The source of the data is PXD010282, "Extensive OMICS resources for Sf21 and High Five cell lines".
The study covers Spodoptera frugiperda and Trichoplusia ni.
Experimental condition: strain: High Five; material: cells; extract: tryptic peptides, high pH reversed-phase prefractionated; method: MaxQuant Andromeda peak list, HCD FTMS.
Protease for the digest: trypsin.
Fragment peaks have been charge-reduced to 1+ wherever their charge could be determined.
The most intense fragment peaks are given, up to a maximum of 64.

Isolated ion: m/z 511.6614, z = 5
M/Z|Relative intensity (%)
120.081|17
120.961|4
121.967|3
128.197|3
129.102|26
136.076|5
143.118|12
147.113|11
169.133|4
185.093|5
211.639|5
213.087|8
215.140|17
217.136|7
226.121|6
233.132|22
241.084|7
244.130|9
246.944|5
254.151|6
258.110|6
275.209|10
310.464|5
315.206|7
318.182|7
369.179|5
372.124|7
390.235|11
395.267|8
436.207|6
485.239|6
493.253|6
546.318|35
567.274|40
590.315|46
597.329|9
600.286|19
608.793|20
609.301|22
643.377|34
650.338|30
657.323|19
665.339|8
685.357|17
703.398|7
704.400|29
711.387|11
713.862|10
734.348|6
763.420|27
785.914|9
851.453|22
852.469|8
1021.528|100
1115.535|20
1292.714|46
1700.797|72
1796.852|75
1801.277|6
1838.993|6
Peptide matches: {"QEMLTMLHYDALRDPPPGVDKK": "90%"}
Monoisotopic mass: 2553.2720 Da
Error: -0.5 ppm
Share of listed intensity explained: 36%
Bonds covered: 8 of 21
Observed mass: 2553.271 Da
Fragment annotation: y1 147.113; y2 275.209; y3 390.235; y5 546.318; y6 643.377; y12 1292.714; y14++ 785.914; b2 258.110; y1-H2O 129.102; b2-NH3 241.084; b3-NH3 372.124; b14-NH3 1700.797; b15-H2O 1796.852; int PGV 254.151; int PGVD 369.179; imm(Y) 136.076